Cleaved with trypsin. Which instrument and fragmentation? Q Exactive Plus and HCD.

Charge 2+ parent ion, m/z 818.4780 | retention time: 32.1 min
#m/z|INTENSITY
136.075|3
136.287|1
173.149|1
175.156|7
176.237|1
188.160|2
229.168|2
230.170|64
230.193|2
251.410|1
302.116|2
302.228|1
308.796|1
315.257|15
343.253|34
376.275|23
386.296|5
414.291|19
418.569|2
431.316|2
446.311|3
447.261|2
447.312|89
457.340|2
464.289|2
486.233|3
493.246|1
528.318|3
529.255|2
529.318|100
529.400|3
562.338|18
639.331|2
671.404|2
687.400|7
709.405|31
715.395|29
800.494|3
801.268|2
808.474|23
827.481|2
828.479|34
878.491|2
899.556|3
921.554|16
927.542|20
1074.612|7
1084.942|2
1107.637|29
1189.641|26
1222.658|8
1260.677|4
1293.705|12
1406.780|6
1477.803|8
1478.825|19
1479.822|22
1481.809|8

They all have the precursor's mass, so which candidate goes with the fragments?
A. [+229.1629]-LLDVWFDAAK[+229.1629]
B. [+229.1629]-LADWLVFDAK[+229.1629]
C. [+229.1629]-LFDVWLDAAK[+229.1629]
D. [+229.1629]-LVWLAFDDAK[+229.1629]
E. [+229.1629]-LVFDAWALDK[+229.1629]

Option B, [+229.1629]-LADWLVFDAK[+229.1629].

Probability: 0.99
Peaks accounted for:
cleaved tag: 230.170
a1: 315.257
b1: 343.253
y1: 376.275
a2: 386.296
b2: 414.291
y2: 447.312
internal ADWL: 486.233
b3: 529.318
y3: 562.338
a4: 687.400
y4: 709.405
b4: 715.395
y5: 808.474
b5: 828.479
a6: 899.556
y6: 921.554
b6: 927.542
b7: 1074.612
y7: 1107.637
b8: 1189.641
y8: 1222.658
b9: 1260.677
y9: 1293.705